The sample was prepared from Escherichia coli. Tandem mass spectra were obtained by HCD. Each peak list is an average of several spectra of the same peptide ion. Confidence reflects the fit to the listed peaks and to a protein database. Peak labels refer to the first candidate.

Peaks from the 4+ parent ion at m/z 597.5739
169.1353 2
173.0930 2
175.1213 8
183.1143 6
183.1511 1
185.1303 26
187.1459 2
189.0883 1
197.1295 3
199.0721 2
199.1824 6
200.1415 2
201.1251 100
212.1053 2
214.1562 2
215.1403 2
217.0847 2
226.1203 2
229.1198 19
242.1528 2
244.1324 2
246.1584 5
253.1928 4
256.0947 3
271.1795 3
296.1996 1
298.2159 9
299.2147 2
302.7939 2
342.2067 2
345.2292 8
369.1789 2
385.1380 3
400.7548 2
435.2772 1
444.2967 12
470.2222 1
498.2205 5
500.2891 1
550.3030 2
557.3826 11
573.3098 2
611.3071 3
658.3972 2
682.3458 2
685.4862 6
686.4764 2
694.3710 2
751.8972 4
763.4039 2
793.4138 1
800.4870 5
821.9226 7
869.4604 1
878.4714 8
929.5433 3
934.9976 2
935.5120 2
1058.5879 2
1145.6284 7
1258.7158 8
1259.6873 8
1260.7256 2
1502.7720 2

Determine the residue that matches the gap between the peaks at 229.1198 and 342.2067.
Between the peaks lies a gap of 113.0869, matching leucine or isoleucine (L/I), for which the residue mass is 113.0841.

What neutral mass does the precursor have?
2386.266 Da, the result of (m/z minus 1.00728) times 4.

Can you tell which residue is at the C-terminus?
Arginine, written R.

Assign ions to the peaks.
y1 +R 175.12
y2 +A 246.16
y3 +V 345.23
y4 +V 444.30
y5 +L 557.38
y6 +K 685.49
y7 +D 800.49
y7++ 400.75
y8 +E 929.54
y9 +E 1058.59
y10 +S 1145.63
y10++ 573.31
y11 +L 1258.72
y12++ +E 694.37
y13 +D 1502.77
y13++ 751.90
b2 +DI 229.12
b3 +I 342.21
a2 201.13
SE-CO internal 189.09
SE-H2O internal 199.07
SE internal 217.08
DK internal 244.13

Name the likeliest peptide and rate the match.
DIIA(me3)ILGM(ox)DELSEEDKLVVAR
Chance of being right: 99%
Next best: none close